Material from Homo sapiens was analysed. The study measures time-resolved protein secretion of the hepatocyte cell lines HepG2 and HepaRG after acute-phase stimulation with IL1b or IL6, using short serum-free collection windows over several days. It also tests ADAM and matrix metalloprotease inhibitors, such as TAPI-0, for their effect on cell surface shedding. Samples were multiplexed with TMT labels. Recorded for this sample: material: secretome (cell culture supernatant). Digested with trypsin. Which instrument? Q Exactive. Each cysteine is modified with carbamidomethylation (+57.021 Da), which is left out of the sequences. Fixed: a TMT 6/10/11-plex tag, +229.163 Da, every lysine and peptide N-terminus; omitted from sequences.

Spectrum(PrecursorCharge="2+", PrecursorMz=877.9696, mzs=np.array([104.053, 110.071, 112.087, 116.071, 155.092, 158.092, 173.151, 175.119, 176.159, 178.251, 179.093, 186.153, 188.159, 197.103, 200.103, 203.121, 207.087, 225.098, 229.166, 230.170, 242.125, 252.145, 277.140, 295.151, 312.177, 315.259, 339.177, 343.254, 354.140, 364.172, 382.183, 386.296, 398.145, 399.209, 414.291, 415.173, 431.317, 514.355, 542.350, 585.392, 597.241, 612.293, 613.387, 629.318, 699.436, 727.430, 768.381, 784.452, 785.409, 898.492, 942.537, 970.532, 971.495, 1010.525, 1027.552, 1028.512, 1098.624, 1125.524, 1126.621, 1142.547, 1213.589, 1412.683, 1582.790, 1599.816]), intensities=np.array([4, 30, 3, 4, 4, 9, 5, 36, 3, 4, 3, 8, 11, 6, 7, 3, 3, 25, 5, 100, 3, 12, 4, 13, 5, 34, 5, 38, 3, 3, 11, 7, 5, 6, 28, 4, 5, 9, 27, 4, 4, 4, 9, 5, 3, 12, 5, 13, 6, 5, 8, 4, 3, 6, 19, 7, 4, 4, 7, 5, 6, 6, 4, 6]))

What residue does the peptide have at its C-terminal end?
R (arginine).

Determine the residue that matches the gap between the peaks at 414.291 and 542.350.
The two peaks differ by 128.059; this matches glutamine (Q), residue mass 128.059.

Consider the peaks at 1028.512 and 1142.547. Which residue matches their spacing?
Gap of 114.035 observed, consistent with residue mass 114.043 for asparagine (N).

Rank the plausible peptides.
LAQANGWGVMVSHR (99%)

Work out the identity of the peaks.
104.053,imm M
110.071,imm H
112.087,imm R-NH3
158.092,y1-NH3
175.119,y1
197.103,SH-CO internal
200.103,AQ internal
207.087,SH-H2O internal
225.098,SH internal
230.170,whole tag
295.151,y2-NH3
312.177,y2
315.259,a1
343.254,b1
382.183,y3-NH3
386.296,a2
399.209,y3
414.291,b2
415.173,NGWG internal
514.355,a3
542.350,b3
585.392,a4
612.293,y5-NH3
613.387,b4
629.318,y5
699.436,a5
727.430,b5
768.381,y7-NH3
784.452,b6
785.409,y7
942.537,a7
970.532,b7
971.495,y8
1010.525,b8-NH3
1027.552,b8
1028.512,y9
1098.624,a9
1125.524,y10-NH3
1126.621,b9
1142.547,y10
1213.589,y11
1412.683,y13

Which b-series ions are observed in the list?
b1, b2, b3, b4, b5, b6, b7, b8 and b9.

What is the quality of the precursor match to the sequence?
Error -0.1 ppm vs. calculated m/z 877.9697.

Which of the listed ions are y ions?
y1, y2, y3, y5, y7, y8, y9, y10, y11 and y13.